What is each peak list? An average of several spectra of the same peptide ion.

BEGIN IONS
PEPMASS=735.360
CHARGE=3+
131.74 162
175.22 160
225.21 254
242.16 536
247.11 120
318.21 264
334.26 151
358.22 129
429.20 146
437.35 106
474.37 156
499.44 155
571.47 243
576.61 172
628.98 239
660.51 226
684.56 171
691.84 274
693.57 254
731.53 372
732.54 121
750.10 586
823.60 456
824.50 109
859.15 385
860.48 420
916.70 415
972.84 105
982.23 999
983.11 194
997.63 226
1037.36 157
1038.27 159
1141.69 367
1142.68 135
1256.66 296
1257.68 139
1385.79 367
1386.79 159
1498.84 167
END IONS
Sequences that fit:
#1 IQMDAFLEDGSHEASVSVIR - confident, 99%
Modifications: none
Formula: C94H150N26O33S
Order not fixed by the main ion series: I1-Q2, G10-S11, S15-V16, S17-I19
Explained peaks:
y18^2	982.23
y14^2	750.10
b2	242.16
y15^2	823.60
y8	860.48
y17^2	916.70
y16^2	859.15
y7	731.53
y13	1385.79
y11	1141.69
y12	1256.66
b2-NH3	225.21
y13^2	693.57
y11^2	571.47
y12^2	628.98
y6	660.51
y9	997.63
y13-H2O^2	684.56
y14	1498.84
y1	175.22
y13+i	1386.79
y4	474.37
y9^2	499.44
y12+i	1257.68
y11+i	1142.68
y7+i	732.54

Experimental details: The material is from Zea mays. The spectra were recorded with HCD fragmentation. Fragments were measured at unit resolution, so match them within 0.5 m/z.